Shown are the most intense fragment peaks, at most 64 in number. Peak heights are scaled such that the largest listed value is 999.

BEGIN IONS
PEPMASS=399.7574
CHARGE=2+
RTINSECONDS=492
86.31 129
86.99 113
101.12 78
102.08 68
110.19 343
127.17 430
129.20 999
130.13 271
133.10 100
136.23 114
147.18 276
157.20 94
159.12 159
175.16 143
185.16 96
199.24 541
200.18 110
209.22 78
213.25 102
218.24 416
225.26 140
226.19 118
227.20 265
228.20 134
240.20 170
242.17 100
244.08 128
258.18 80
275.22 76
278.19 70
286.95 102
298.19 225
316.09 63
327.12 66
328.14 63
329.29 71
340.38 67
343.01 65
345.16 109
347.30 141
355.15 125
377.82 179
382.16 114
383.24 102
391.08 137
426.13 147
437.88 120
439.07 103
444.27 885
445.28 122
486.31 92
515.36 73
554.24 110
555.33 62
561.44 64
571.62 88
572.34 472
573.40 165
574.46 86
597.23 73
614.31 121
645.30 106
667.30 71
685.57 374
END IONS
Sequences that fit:
#1 ILQVTPK - long shot
#2 IIQVTPK - long shot
#3 LLQVTPK - long shot
I/L variants: identical fragment masses.
Precursor neutral mass: 797.500 Da
Annotation, taking the likeliest candidate: y1-H2O = 129.20; y4 = 444.27; a2 = 199.24; y5 = 572.34; y6 = 685.57; y1 = 147.18; b2 = 227.20; y5 isotope = 573.40; precursor-H2O++ = 391.08; y2 = 244.08; b3 = 355.15; y4 isotope = 445.28; y3 = 345.16; y5++ = 286.95; b2-H2O = 209.22; y6-H2O = 667.30

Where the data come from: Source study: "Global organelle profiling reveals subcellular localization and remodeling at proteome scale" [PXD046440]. Species listed for the study: Homo sapiens and Human coronavirus OC43. Sample conditions: strain: HEK293; material: cells. Digestion enzyme: trypsin. Acquisition details: instrument Orbitrap Fusion Lumos, fragmentation HCD. Fragments were measured at unit resolution, so match them within 0.5 m/z.